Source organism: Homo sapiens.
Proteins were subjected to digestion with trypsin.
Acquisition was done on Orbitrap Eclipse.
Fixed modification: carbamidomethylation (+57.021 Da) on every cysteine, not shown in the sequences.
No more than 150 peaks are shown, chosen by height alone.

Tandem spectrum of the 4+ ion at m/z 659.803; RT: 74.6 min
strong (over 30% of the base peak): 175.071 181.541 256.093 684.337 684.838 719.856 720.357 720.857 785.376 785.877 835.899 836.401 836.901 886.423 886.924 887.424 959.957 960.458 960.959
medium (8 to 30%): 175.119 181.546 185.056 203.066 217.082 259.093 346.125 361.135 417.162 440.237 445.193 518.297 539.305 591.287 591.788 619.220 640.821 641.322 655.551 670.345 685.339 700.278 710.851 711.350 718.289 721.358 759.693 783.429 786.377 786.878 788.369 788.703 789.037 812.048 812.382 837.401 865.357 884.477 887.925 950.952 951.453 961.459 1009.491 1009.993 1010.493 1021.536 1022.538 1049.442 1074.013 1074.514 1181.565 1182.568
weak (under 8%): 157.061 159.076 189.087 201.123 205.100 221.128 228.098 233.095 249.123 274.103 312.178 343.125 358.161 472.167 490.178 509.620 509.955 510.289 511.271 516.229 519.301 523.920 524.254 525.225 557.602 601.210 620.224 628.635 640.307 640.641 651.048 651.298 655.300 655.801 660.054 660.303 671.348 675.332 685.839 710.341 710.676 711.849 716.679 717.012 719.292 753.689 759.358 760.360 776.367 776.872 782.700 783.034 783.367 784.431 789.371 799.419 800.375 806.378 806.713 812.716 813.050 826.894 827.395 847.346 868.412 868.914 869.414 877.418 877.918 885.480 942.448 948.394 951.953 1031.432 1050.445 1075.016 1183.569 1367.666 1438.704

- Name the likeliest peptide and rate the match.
  DSASEEVFTTMASVCHTLMVQHR
Assignment confidence: confident

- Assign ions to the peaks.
  175.12 y(1) | 312.18 y(2) | 440.24 y(3) | 539.31 y(4) | 670.35 y(5) | 783.43 y(6) | 884.48 y(7) | 1021.54 y(8) | 511.27 y(8)++ | 1181.57 y(9) | 591.29 y(9)++ | 640.82 y(10)++ | 1367.67 y(11) | 684.34 y(11)++ | 1438.70 y(12) | 719.86 y(12)++ | 785.38 y(13)++ | 523.92 y(13)+++ | 835.90 y(14)++ | 557.60 y(14)+++ | 886.42 y(15)++ | 959.96 y(16)++ | 640.31 y(16)+++ | 1009.49 y(17)++ | 1074.01 y(18)++ | 759.36 y(19)+++ | 788.37 y(20)+++ | 812.05 y(21)+++ | 203.07 b(2) | 274.10 b(3) | 361.14 b(4) | 490.18 b(5) | 619.22 b(6) | 718.29 b(7) | 865.36 b(8) | 1049.44 b(19)++ | 675.33 y(11)-H2O++ | 710.85 y(12)-H2O++ | 776.37 y(13)-H2O++ | 826.89 y(14)-H2O++ | 877.42 y(15)-H2O++ | 950.95 y(16)-H2O++ | 185.06 b(2)-H2O | 256.09 b(3)-H2O | 343.13 b(4)-H2O | 472.17 b(5)-H2O | 601.21 b(6)-H2O | 700.28 b(7)-H2O | 847.35 b(8)-H2O | 948.39 b(9)-H2O | 175.07 a(2) | 655.30 parent-H2O++++ | 655.55 parent-NH3++++ | 159.08 int(SA) | 189.09 int(SE-CO) | 205.10 int(TM-CO) | 217.08 int(SE) | 221.13 int(FT-CO) | 233.10 int(TM) | 249.12 int(FT) | 259.09 int(EE) | 346.13 int(SEE) | 358.16 int(EEV) | 417.16 int(ASEE) | 445.19 int(SEEV) | 524.25 y(13)+++ iso1 | 591.79 y(9)++ iso1 | 620.22 b(6) iso1 | 640.64 y(16)+++ iso1 | 641.32 y(10)++ iso1 | 655.80 parent-NH3++++ iso1 | 671.35 y(5) iso1 | 684.84 y(11)++ iso1 | 685.34 y(11)++ iso2 | 685.84 y(11)++ iso3 | 711.35 y(12)-H2O++ iso1 | 711.85 y(12)-H2O++ iso2 | 719.29 b(7) iso1 | 720.36 y(12)++ iso1 | 720.86 y(12)++ iso2 | 721.36 y(12)++ iso3 | 759.69 y(19)+++ iso1 | 776.87 y(13)-H2O++ iso1 | 784.43 y(6) iso1 | 785.88 y(13)++ iso1 | 786.38 y(13)++ iso2 | 786.88 y(13)++ iso3 | 788.70 y(20)+++ iso1 | 789.04 y(20)+++ iso2 | 789.37 y(20)+++ iso3 | 812.38 y(21)+++ iso1 | 812.72 y(21)+++ iso2 | 813.05 y(21)+++ iso3 | 827.40 y(14)-H2O++ iso1 | 836.40 y(14)++ iso1 | 836.90 y(14)++ iso2 | 837.40 y(14)++ iso3 | 877.92 y(15)-H2O++ iso1 | 885.48 y(7) iso1 | 886.92 y(15)++ iso1 | 887.42 y(15)++ iso2 | 887.93 y(15)++ iso3 | 951.45 y(16)-H2O++ iso1 | 951.95 y(16)-H2O++ iso2 | 960.46 y(16)++ iso1 | 960.96 y(16)++ iso2 | 961.46 y(16)++ iso3 | 1009.99 y(17)++ iso1 | 1010.49 y(17)++ iso2 | 1022.54 y(8) iso1 | 1074.51 y(18)++ iso1 | 1075.02 y(18)++ iso2 | 1182.57 y(9) iso1 | 1183.57 y(9) iso2

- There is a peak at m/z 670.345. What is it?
  Peak at m/z 670.345, assigned y(5): the last 5 residues (MVQHR), charge 1+.